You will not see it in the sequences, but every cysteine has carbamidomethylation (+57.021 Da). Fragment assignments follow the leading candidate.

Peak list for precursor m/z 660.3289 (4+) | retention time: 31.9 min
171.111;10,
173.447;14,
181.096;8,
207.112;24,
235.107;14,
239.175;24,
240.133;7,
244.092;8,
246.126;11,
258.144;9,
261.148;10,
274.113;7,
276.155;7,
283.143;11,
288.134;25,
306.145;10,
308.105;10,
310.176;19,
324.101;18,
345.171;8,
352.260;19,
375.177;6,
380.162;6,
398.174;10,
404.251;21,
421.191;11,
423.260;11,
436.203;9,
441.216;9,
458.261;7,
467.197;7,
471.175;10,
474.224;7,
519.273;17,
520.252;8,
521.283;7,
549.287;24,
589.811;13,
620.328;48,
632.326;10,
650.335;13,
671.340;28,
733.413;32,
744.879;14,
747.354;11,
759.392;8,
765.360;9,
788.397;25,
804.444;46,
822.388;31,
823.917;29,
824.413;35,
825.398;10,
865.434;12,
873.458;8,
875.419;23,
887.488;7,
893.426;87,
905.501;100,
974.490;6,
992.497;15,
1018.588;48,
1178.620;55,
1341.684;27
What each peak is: 276.155 (y2 +EK), 404.251 (y3 +K), 519.273 (y4 +D), 620.328 (y5 +T), 733.413 (y6 +I), 804.444 (y7 +A), 905.501 (y8 +T), 1018.588 (y9 +I), 1178.620 (y10 +C), 589.811 (y10^2), 1341.684 (y11 +Y), 671.340 (y11^2), 744.879 (y12^2 +F), 788.397 (y13^2 +S), 823.917 (y14^2 +A), 873.458 (y15^2 +V), 436.203 (b3 +KCF), 549.287 (b4 +I), 650.335 (b5 +T), 765.360 (b6 +N(+0.98)), 822.388 (b7 +G), 893.426 (b8 +A), 992.497 (b9 +V), 258.144 (y2-H2O), 887.488 (y8-H2O), 632.326 (b5-H2O), 747.354 (b6-H2O), 875.419 (b8-H2O), 974.490 (b9-H2O), 865.434 (a8), 207.112 (int SF-CO), 235.107 (int SF), 288.134 (int ASF-H2O), 306.145 (int ASF), 308.105 (int CF), 324.101 (int YC), 380.162 (int SFY-H2O), 398.174 (int SFY), 421.191 (int CFI), 458.261 (int ITDK), 471.175 (int FYC), 474.224 (int TDKE), 824.413 (y14^2 iso1)
Top candidate: KCFITN(+0.98)GAVASFYCITAITDKEK, probability 0.99
Modifications: deamidation on N6; Error: +1.8 ppm; Protein's organism: Fusobacterium nucleatum; Residues the ladder does not order: K1-F3, E22-K23

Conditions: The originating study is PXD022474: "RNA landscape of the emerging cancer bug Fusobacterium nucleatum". Sample from Fusobacterium nucleatum subsp. nucleatum ATCC 23726. Sample details: strain: ATCC 23726. enzyme=trypsin. Recorded with HCD fragmentation (instrument: Orbitrap Fusion).